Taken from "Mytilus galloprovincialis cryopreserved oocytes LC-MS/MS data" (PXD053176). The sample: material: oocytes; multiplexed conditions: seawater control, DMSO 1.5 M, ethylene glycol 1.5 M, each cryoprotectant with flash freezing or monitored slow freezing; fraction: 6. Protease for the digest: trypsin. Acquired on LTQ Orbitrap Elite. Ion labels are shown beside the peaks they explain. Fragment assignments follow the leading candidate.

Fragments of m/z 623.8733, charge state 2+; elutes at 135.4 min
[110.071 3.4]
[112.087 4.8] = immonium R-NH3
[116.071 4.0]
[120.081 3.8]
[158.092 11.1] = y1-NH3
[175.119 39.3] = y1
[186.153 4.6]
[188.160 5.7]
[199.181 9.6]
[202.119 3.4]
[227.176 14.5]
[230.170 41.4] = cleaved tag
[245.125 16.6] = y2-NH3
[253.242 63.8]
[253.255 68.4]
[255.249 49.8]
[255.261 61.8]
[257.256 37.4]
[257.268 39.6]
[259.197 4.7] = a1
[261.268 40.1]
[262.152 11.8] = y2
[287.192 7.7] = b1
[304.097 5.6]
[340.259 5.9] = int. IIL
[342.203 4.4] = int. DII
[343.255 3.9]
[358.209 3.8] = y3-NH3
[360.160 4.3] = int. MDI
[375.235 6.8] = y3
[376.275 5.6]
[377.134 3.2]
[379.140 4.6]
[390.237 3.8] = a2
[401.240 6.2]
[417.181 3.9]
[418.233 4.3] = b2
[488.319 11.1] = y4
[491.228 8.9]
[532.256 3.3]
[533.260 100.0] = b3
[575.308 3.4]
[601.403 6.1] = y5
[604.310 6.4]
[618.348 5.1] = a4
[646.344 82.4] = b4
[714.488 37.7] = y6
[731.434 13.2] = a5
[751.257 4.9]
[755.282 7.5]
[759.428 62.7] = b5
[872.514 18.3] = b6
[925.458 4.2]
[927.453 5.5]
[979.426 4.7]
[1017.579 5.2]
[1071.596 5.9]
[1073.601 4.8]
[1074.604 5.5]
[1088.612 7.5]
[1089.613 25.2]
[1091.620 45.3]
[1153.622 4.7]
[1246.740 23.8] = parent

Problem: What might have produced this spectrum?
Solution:
1. [TMT6plex]-GMDIILISR	99%

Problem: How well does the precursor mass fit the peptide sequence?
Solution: The calculated m/z equals 623.8732; accordingly, the error equals +0.2 ppm.

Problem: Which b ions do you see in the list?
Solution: b1, b2, b3, b4, b5 and b6.

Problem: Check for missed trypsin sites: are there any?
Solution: The peptide contains none.